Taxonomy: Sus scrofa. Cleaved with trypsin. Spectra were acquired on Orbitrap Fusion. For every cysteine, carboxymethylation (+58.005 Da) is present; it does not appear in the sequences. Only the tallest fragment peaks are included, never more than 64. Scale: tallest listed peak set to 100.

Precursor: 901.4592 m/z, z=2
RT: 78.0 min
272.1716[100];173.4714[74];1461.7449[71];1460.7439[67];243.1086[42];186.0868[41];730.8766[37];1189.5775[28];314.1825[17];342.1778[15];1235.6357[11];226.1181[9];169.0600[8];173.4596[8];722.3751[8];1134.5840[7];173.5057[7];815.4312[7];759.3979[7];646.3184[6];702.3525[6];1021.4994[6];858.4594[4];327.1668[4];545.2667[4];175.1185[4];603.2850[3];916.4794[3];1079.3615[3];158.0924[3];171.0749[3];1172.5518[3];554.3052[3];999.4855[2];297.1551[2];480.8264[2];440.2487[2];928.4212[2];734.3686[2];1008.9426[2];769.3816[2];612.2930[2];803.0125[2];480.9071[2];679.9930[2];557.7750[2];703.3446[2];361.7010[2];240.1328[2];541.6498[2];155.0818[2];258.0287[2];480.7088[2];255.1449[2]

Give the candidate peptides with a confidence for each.
NAGVPQTLM[Dioxidation]VITSADPR (confidence 90%)

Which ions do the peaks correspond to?
mz,ion
175.1185,y(1)
272.1716,y(2)
545.2667,y(5)
646.3184,y(6)
759.3979,y(7)
858.4594,y(8)
1021.4994,y(9)
1134.5840,y(10)
1235.6357,y(11)
1460.7439,y(13)
730.8766,y(13)^2+
186.0868,b(2)
243.1086,b(3)
342.1778,b(4)
255.1449,y(2)-17
169.0600,b(2)-17
158.0924,a(2)
314.1825,a(4)
226.1181,internal-PQ
327.1668,internal-PQT
440.2487,internal-PQTL
603.2850,internal-PQTLM[Dioxidation]
702.3525,internal-PQTLM[Dioxidation]V
1461.7449,y(13) isotope

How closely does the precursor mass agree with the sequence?
The deviation from the calculated m/z of 901.4593 is -0.1 ppm.

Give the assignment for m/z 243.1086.
That's b(3) at m/z 243.1086, in other words the first 3 residues (NAG), charge 1+.

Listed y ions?
y1, y2, y5, y6, y7, y8, y9, y10, y11 and y13.

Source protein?
Collagen alpha-5(VI) chain (COL6A5, A0A8D1H7U8), residues 1097 to 1113; number of other genes with the same peptide: 12.